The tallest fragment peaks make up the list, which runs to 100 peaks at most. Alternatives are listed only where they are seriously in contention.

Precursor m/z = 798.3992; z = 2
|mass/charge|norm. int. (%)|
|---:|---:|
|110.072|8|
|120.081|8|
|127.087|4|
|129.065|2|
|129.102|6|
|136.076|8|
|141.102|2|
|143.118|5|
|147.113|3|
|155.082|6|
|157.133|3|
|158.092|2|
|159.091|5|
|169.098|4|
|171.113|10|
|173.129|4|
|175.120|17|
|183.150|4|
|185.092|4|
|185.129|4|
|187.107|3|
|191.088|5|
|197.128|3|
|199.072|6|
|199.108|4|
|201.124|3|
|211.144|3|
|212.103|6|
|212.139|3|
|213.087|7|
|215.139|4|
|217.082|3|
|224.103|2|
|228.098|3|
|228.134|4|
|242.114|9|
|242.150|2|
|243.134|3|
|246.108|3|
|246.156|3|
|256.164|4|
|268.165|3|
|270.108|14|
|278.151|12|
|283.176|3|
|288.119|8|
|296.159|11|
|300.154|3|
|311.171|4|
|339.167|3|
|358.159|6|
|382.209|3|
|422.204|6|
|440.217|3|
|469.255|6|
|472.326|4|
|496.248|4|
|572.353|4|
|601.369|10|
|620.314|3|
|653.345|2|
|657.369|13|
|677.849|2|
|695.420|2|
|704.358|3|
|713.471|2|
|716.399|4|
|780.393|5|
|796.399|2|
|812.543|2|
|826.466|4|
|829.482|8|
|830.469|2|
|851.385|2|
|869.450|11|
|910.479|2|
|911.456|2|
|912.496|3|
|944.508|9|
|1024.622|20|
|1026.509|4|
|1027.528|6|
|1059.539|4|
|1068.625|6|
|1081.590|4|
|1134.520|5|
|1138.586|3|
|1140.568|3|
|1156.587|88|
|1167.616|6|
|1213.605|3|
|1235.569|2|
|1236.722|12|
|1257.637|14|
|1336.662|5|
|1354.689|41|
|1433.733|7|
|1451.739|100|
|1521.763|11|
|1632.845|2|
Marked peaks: y13 (1451.739), y10 (1156.587), y12 (1354.689), y1 (175.120), y11 (1257.637), internal PPT-H2O (278.151), internal PPT (296.159), y5 (601.369), internal PT-CO (171.113), b3 (242.114), y8 (944.508), y7 (829.482), y13-H2O (1433.733), internal PD (213.087), b5-H2O (422.204), internal GP (155.082), y6 (716.399), internal EL-CO (215.139), internal PD-CO (185.092), y9 (1059.539), internal GP-CO (127.087), internal PT (199.108), internal IA (185.129), y4 (472.326), a4 (311.171), y2 (246.156), b5 (440.217), internal IA-CO (157.133), internal EL (243.134), y11-H2O++ (620.314), y10-H2O (1138.586), b4 (339.167), y12++ (677.849), b3-H2O (224.103), y1-NH3 (158.092)
Plausible peptides: {"SGPPTPDDLDELIAR": "99%"}
Mods: none
Molecular formula: C68H110N18O26
Protein: Major membrane protein I (mmpI3, A0ABY3YTV6)
Residues: 327-341
Organism: Streptomyces rimosus
Observed mass: 1594.784 Da
Residues the ladder does not order: S1-G2

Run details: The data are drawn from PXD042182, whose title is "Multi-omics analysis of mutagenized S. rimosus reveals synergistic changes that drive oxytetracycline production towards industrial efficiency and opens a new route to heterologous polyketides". The sample derives from Streptomyces rimosus subsp. rimosus. Multi-omics comparison of wild-type Streptomyces rimosus with a classical-mutagenesis oxytetracycline hyperproducer, and a derivative in which the oxytetracycline cluster was deleted, grown in mannitol minimal medium. Label-free proteomes were taken during the oxytetracycline production phase (24 h) in biological triplicates. The runs here are MaxQuant peak-list partitions that each contain spectra from all samples. Conditions of this sample: material: cells. Peptides were produced with trypsin as the protease. Run on Q Exactive HF. Fragment peaks have been charge-reduced to 1+ wherever their charge could be determined.